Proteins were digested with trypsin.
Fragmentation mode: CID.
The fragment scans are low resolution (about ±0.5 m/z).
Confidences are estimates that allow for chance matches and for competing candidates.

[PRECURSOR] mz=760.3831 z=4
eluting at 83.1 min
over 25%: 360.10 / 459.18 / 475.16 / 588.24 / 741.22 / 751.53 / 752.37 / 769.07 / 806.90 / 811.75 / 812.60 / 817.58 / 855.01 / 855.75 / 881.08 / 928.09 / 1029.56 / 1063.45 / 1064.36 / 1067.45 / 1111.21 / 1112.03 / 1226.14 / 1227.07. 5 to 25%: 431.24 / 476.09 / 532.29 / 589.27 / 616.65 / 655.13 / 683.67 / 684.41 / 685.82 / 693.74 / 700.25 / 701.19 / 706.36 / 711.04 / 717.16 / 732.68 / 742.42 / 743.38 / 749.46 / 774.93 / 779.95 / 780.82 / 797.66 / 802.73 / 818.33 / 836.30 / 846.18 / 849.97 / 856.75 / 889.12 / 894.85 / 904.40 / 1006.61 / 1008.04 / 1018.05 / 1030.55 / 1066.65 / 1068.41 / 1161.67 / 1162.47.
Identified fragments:
y3 +ANR 360.10
y4 +D 475.16
y5 +I 588.24
y6 +E 717.16
y11++ 684.41
y13++ +LL 797.66
y14++ +D 855.01
y15++ +V 904.40
y17++ +GF 1006.61
y18++ +L 1063.45
b6 700.25
b14++ 779.95
b15++ +L 836.30
b18++ +RDD 1029.56
b19++ +Y 1111.21
b21++ +TE 1226.14
b22+++ +I 855.75
b10-NH3 1067.45
b19+++ or y12++ 741.22
y4 isotope 476.09
y5 isotope 589.27
b10-NH3 isotope 1068.41
Proposed sequence: LEGERDITLGFVDLLRDDYTEIDANR
Reliability: 0.99
Close rivals: none
Intensity explained: 42%
Bond coverage: 14 of 25
Observed mass: 3037.503 Da